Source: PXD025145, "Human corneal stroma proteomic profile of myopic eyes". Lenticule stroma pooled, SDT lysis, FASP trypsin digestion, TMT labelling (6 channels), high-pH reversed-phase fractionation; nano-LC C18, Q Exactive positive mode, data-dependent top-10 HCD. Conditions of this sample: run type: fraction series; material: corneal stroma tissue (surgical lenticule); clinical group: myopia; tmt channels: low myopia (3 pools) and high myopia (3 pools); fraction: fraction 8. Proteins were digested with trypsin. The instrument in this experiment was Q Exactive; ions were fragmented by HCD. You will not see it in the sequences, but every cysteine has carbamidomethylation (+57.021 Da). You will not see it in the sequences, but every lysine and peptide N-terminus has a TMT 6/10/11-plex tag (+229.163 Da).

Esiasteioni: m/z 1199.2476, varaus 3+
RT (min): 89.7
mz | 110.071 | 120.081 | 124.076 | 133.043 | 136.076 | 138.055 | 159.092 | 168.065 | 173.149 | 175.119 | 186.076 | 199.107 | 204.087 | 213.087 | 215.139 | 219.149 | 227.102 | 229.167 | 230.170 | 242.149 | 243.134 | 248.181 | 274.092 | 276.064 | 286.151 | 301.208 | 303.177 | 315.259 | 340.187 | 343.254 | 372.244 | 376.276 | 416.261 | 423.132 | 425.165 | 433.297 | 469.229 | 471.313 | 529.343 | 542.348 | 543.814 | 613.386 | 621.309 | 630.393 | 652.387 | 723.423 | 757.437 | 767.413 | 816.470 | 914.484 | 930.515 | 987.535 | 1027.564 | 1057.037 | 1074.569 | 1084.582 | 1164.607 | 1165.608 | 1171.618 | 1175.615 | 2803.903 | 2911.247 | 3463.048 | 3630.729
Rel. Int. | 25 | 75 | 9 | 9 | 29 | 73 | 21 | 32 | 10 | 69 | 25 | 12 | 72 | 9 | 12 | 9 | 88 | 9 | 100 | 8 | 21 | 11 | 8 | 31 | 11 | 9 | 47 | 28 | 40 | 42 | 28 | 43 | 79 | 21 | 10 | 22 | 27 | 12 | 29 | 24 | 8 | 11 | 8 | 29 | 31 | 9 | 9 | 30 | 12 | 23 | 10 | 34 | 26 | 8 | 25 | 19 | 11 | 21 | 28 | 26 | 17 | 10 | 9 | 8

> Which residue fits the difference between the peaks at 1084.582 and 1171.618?
They sit 87.036 apart, and that matches serine (S) (residue mass 87.032).

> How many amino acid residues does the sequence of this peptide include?
Residue count: 30.

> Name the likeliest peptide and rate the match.
LPPDDFLGSPELEVFCDMETSGGGWTIIQR
Confidence in the match: 0.99
Not ruled out: none close

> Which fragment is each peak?
120.081: imm F
133.043: imm C(cam)
159.092: imm W
175.119: y1
199.107: PE-CO internal
213.087: PD internal
215.139: TI internal
227.102: PE internal
230.170: whole tag
242.149: IQ internal
243.134: EL internal
276.064: CD internal
286.151: y2-NH3
303.177: y2
315.259: a1
340.187: PEL internal
343.254: b1
416.261: y3
423.132: FCD internal
425.165: PPDD internal
469.229: PELE internal
529.343: y4
630.393: y5
652.387: b4
767.413: b5
816.470: y6
914.484: b6
930.515: y8
987.535: y9
1027.564: b7
1074.569: y10
1084.582: b8
1171.618: b9
1175.615: y11

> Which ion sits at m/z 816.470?
The signal at m/z 816.470 corresponds to y6, namely the last 6 residues (WTIIQR), charge 1+.

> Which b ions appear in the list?
b1, b4, b5, b6, b7, b8 and b9.

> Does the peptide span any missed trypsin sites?
None present.

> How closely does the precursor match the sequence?
The error is -0.1 ppm, given a calculated m/z of 1199.2477.